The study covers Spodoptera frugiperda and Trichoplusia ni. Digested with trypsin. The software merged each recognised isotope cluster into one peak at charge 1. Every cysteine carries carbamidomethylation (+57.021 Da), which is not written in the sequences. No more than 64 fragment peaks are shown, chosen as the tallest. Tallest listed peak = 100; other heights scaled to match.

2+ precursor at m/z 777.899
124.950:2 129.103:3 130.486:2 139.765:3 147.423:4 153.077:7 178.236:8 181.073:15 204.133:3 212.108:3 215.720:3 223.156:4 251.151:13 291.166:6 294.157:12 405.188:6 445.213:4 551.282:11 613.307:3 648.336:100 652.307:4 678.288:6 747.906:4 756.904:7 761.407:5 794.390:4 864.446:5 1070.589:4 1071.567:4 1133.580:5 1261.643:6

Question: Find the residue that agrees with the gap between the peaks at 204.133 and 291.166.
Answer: Gap 87.033: serine (S), residue mass 87.032.

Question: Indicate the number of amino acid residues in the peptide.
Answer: Peptide length = 14 residues.

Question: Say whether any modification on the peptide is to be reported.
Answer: Yes, namely carbamylation on the N-terminus.

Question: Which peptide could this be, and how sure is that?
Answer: (carb)-HLQTGDVLPPYSGK - 85%; alternatively another sequence or form - 15%

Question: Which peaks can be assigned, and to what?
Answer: 648.336 [y6]; 181.073 [b1]; 294.157 [b2]; 551.282 [y5]; 153.077 [a1]; 1261.643 [y12]; 678.288 [b6-NH3]; 405.188 [b3-NH3]; 291.166 [y3]; 1133.580 [y11]; 794.390 [b7]; 204.133 [y2]; 129.103 [y1-H2O]

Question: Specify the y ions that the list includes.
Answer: y2, y3, y5, y6, y11 and y12.